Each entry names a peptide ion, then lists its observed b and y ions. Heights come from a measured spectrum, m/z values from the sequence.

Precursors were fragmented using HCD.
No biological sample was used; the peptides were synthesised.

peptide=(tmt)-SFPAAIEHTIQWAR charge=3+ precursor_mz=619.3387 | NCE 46
[175.119, 36.0] y1;
[246.156, 6.0] y2;
[317.202, 41.0] b1;
[432.235, 10.0] y3;
[464.271, 100.0] b2;
[541.795, 3.0] b8²⁺;
[560.294, 12.0] y4;
[561.323, 12.0] b3;
[592.319, 2.0] b9²⁺;
[632.361, 78.0] b4;
[673.378, 20.0] y5;
[703.398, 68.0] b5;
[774.426, 30.0] y6;
[816.482, 14.0] b6;
[911.485, 12.0] y7;
[945.524, 11.0] b7;
[1040.527, 6.0] y8;
[1153.611, 1.0] y9

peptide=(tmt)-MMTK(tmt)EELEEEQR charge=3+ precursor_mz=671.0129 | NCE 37
[175.119, 47.8] y1;
[303.178, 100.0] y2;
[361.211, 30.4] b1;
[432.220, 21.7] y3;
[475.782, 13.0] b4²⁺;
[492.251, 13.0] b2;
[540.303, 21.7] b5²⁺;
[561.263, 21.7] y4;
[593.299, 4.3] b3;
[604.825, 73.9] b6²⁺;
[661.367, 39.1] b7²⁺;
[690.305, 8.7] y5;
[709.870, 4.3] y9²⁺;
[725.888, 65.2] b8²⁺;
[760.394, 13.0] y10²⁺;
[790.409, 65.2] b9²⁺;
[803.389, 17.4] y6;
[825.914, 30.4] y11²⁺;
[854.931, 60.9] b10²⁺;
[918.960, 30.4] b11²⁺;
[932.432, 13.0] y7;
[1061.475, 13.0] y8

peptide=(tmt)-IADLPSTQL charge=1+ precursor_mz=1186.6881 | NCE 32
[260.160, 2.0] y2;
[343.254, 16.0] b1;
[361.208, 1.0] y3;
[414.291, 11.0] b2;
[529.318, 100.0] b3;
[545.293, 9.0] y5;
[642.402, 35.0] b4;
[658.377, 1.0] y6;
[739.455, 2.0] b5;
[826.487, 2.0] b6;
[927.535, 2.0] b7;
[1055.593, 1.0] b8

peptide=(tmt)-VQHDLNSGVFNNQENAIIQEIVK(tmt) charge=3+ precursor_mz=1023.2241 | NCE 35
[297.682, 2.0] b3²⁺;
[329.239, 14.0] b1;
[355.195, 17.0] b4²⁺;
[376.276, 94.0] y1;
[411.737, 9.0] b5²⁺;
[457.297, 23.0] b2;
[468.759, 17.0] b6²⁺;
[475.344, 80.0] y2;
[512.275, 11.0] b7²⁺;
[540.785, 44.0] b8²⁺;
[588.428, 53.0] y3;
[590.320, 31.0] b9²⁺;
[594.356, 20.0] b3;
[663.854, 9.0] b10²⁺;
[709.383, 56.0] b4;
[717.471, 52.0] y4;
[720.875, 12.0] b11²⁺;
[777.897, 15.0] b12²⁺;
[822.467, 30.0] b5;
[841.926, 12.0] b13²⁺;
[845.529, 69.0] y5;
[906.447, 11.0] b14²⁺;
[936.510, 38.0] b6;
[958.613, 100.0] y6;
[963.469, 18.0] b15²⁺;
[998.987, 21.0] b16²⁺;
[1023.065, 12.0] y16²⁺;
[1023.542, 44.0] b7;
[1055.529, 2.0] b17²⁺;
[1071.698, 32.0] y7;
[1080.564, 31.0] b8;
[1142.735, 16.0] y8;
[1179.632, 61.0] b9;
[1256.778, 17.0] y9;
[1326.700, 24.0] b10;
[1385.820, 10.0] y10;
[1440.743, 17.0] b11;
[1513.879, 2.0] y11;
[1554.786, 8.0] b12;
[1682.845, 2.0] b13;
[1889.033, 2.0] y14

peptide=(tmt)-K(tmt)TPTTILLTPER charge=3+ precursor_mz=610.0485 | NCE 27
[175.119, 88.0] y1;
[294.218, 20.0] b1²⁺;
[344.742, 57.0] b2²⁺;
[401.214, 18.0] y3;
[443.792, 25.0] b4²⁺;
[494.316, 43.0] b5²⁺;
[502.262, 19.0] y4;
[550.858, 73.0] b6²⁺;
[587.428, 6.0] b1;
[607.400, 100.0] b7²⁺;
[615.346, 35.0] y5;
[663.942, 58.0] b8²⁺;
[688.476, 5.0] b2;
[714.466, 46.0] b9²⁺;
[728.430, 30.0] y6;
[827.513, 14.0] b11²⁺;
[841.514, 11.0] y7;
[942.562, 9.0] y8;
[1140.662, 12.0] y10

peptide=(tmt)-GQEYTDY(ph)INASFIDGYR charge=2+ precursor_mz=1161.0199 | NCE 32
[175.119, 15.0] y1;
[287.192, 8.0] b1;
[338.182, 3.0] y2;
[395.204, 100.0] y3;
[415.250, 13.0] b2;
[510.231, 9.0] y4;
[544.293, 23.0] b3;
[623.315, 5.0] y5;
[707.356, 11.0] b4;
[770.383, 6.0] y6;
[808.404, 8.0] b5;
[857.415, 7.0] y7;
[923.431, 32.0] b6;
[928.452, 5.0] y8;
[1042.495, 8.0] y9;
[1155.579, 4.0] y10;
[1166.460, 7.0] b7;
[1279.545, 5.0] b8;
[1393.587, 4.0] b9;
[1398.609, 11.0] y11;
[1464.625, 6.0] b10;
[1513.636, 2.0] y12;
[1551.657, 2.0] b11;
[1614.684, 4.0] y13;
[1777.747, 2.0] y14;
[1811.809, 3.0] b13;
[1926.836, 8.0] b14

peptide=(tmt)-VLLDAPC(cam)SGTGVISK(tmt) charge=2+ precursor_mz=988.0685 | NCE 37
[329.239, 49.0] b1;
[376.276, 17.0] y1;
[442.323, 43.0] b2;
[463.308, 32.0] y2;
[555.407, 19.0] b3;
[576.392, 22.0] y3;
[617.837, 2.0] y10²⁺;
[670.434, 100.0] b4;
[675.460, 5.0] y4;
[732.482, 12.0] y5;
[741.471, 30.0] b5;
[833.529, 6.0] y6;
[838.524, 1.0] b6;
[890.551, 9.0] y7;
[977.583, 8.0] y8;
[998.554, 3.0] b7;
[1085.586, 2.0] b8;
[1137.614, 4.0] y9;
[1142.608, 2.0] b9;
[1234.666, 28.0] y10;
[1243.655, 2.0] b10;
[1300.677, 3.0] b11;
[1305.703, 17.0] y11;
[1399.745, 3.0] b12;
[1420.730, 6.0] y12;
[1512.829, 2.0] b13;
[1533.814, 3.0] y13;
[1646.898, 3.0] y14

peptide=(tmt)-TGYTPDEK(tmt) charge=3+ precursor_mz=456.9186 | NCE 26
[359.203, 100.0] y4²⁺;
[376.276, 14.0] y1;
[409.727, 12.0] y5²⁺;
[505.318, 22.0] y2;
[551.303, 38.0] b3;
[620.345, 23.0] y3;
[652.350, 45.0] b4;
[717.398, 81.0] y4;
[818.446, 1.0] y5

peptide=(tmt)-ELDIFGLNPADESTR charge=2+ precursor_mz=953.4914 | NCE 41
[175.119, 22.0] y1;
[276.167, 6.0] y2;
[359.213, 45.0] b1;
[363.199, 18.0] y3;
[472.297, 12.0] b2;
[492.241, 52.0] y4;
[587.324, 100.0] b3;
[607.268, 4.0] y5;
[678.305, 1.0] y6;
[700.408, 22.0] b4;
[775.358, 14.0] y7;
[847.476, 11.0] b5;
[889.401, 4.0] y8;
[904.498, 21.0] b6;
[1002.485, 2.0] y9;
[1017.582, 6.0] b7;
[1059.506, 8.0] y10;
[1131.625, 6.0] b8;
[1206.575, 7.0] y11;
[1319.659, 10.0] y12;
[1434.686, 3.0] y13;
[1547.770, 2.0] y14

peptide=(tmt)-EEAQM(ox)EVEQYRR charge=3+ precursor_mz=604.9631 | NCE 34
[175.119, 83.3] y1;
[311.675, 83.3] y4²⁺;
[425.730, 100.0] y6²⁺;
[488.255, 33.3] b2;
[559.292, 50.0] b3;
[687.351, 66.7] b4;
[819.885, 16.7] b11²⁺;
[963.429, 16.7] b6

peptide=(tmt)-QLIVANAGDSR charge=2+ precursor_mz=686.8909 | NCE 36
[175.119, 14.0] y1;
[262.151, 100.0] y2;
[358.229, 28.0] b1;
[471.313, 29.0] b2;
[584.397, 33.0] b3;
[619.279, 5.0] y6;
[683.465, 24.0] b4;
[690.317, 10.0] y7;
[754.502, 12.0] b5;
[789.385, 16.0] y8;
[868.545, 8.0] b6;
[902.469, 15.0] y9;
[939.582, 2.0] b7;
[1015.553, 22.0] y10;
[1111.631, 22.0] b9;
[1198.663, 2.0] b10